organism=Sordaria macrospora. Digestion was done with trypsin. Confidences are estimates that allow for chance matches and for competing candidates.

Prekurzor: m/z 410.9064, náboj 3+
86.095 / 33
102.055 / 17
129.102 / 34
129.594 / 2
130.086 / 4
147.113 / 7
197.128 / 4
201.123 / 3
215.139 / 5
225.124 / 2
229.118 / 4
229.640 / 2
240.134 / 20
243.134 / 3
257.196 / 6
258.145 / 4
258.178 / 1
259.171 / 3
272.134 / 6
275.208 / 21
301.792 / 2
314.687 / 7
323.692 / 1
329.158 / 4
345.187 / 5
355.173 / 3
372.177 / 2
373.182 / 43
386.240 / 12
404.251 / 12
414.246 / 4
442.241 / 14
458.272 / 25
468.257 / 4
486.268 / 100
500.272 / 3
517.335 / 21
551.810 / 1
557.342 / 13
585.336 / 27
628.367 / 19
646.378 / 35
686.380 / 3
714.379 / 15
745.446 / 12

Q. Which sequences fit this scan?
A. RDTLVEIEKK, near certain, 99%

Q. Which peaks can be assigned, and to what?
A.
  86.10 imm. L/I
  102.06 imm. E
  129.10 y1-18
  129.59 y2-17(2+)
  130.09 y1-17
  147.11 y1
  197.13 TL-18 internal
  201.12 VE-28 internal
  215.14 TL internal
  225.12 EI-18 internal
  229.12 VE internal
  240.13 EK-18 internal
  243.13 EI internal
  257.20 y2-18
  258.15 EK internal
  258.18 y2-17
  259.17 y4(2+)
  272.13 b2
  275.21 y2
  314.69 y5-18(2+)
  323.69 y5(2+)
  345.19 a3
  355.17 b3-18
  372.18 EIE internal
  373.18 b3
  386.24 y3-18
  404.25 y3
  458.27 a4
  468.26 b4-18
  486.27 b4
  500.27 EIEK internal
  517.34 y4
  557.34 a5
  585.34 b5
  628.37 y5-18
  646.38 y5
  686.38 a6
  714.38 b6
  745.45 y6